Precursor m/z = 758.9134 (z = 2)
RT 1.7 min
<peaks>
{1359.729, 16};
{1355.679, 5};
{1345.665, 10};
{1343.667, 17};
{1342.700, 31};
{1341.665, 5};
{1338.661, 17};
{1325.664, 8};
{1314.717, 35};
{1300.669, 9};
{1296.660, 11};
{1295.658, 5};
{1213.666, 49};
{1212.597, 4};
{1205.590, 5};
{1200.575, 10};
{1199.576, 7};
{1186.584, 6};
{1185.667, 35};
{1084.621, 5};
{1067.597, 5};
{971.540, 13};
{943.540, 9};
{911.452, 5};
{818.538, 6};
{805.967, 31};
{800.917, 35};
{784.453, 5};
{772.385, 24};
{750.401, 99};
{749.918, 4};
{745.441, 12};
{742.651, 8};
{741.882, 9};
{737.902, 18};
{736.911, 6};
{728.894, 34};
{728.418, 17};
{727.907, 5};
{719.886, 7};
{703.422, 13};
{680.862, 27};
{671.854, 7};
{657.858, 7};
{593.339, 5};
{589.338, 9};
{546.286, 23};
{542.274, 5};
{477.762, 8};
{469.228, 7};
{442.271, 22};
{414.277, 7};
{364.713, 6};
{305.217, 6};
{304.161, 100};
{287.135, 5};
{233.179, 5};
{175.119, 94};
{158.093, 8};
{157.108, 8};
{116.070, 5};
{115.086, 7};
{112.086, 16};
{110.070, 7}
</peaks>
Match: (+304.21)-HFRPELEER
Confidence: 99%
Molecular formula: C61[13C]7H106N18[15N]2O19
Calculated mass: 1515.8119 Da
Error: +0.3 ppm
Explained intensity: 64%
Bonds covered: 7 of 8
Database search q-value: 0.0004
Protein match: NADH dehydrogenase [ubiquinone] flavoprotein 1, mitochondrial (NDUFV1, P49821)
Taxon: Homo sapiens
Matched peaks: y1 (175.12), y2 (304.16), y4 (546.29), y6 (772.39), b1 (442.27), b2 (589.34), b3 (745.44), b5 (971.54), b6 (1084.62), b7 (1213.67), b8 (1342.70), b8^2 (671.85), y1-18 (157.11), y1-17 (158.09), y2-17 (287.14), y7-17 (911.45), b3-17 (728.42), b5-17^2 (477.76), b6-17 (1067.60), b8-17 (1325.66), a1 (414.28), a5 (943.54), a7 (1185.67), a8 (1314.72), precursor-18^2 (749.92), precursor-17^2 (750.40), internal PELE (469.23), imm H (110.07), imm R-17 (112.09)

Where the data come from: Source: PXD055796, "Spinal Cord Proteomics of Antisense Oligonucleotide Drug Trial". The analysed material came from Homo sapiens. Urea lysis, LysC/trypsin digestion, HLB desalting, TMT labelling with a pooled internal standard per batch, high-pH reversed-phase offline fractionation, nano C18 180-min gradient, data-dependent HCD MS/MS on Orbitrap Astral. Recorded for this sample: run type: fraction series; material: spinal cord tissue; extract: high-pH reversed-phase peptide fraction; fraction: 57. Proteolysis: trypsin. Precursors were fragmented using HCD; instrument: Orbitrap Astral.